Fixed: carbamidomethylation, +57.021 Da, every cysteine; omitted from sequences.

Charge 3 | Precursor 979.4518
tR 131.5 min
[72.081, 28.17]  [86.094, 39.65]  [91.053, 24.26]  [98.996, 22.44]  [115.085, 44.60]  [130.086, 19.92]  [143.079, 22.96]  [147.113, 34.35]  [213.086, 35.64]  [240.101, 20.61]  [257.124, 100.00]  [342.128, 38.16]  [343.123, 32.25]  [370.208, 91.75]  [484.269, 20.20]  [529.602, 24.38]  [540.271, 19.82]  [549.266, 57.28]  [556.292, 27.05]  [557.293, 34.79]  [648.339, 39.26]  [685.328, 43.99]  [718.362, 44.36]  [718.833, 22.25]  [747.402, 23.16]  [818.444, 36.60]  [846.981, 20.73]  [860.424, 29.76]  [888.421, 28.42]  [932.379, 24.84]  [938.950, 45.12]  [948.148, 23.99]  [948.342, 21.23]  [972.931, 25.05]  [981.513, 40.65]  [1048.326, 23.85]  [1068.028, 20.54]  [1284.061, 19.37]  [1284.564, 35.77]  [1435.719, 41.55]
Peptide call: [+43.0058]-VNLWEDMETGPDAPDEIYAVVECLK (confidence 0.80); something unlisted (confidence 0.20)
Observed mass: 2935.334 Da
Ion assignments:
ion	m/z
b2	257.124
b3	370.208
y4	549.266
y17^2	938.950
a1	115.085
y12^2	718.362
b5	685.328
y12	1435.719
y8	981.513
immonium L/I	86.094
y5	648.339
internal PDE	342.128
y7	818.444
y22^2 iso1	1284.564
internal PD	213.086
y1	147.113
y16^2	888.421
immonium V	72.081
b4	556.292
y6	747.402
b1	143.079
b2-NH3	240.101
y1-NH3	130.086
y22^2	1284.061

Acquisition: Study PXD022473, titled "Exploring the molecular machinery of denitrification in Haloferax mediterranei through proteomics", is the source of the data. organism=Haloferax mediterranei ATCC 33500. Recorded for this sample: strain: R-4 (ATCC 33500); material: membrane fraction (detergent micelles); genotype: wild type; treatment: anaerobic with 50 mM nitrate (denitrifying); time: 6 days anaerobic incubation; medium: 20% salt water with 0.5% yeast extract; extract: Triton X-100 solubilised membrane proteins; method: reversed-phase peptide LC, positive ESI QTOF, Auto MS/MS. Digestion was done with trypsin. Peptide fragmentation: CID.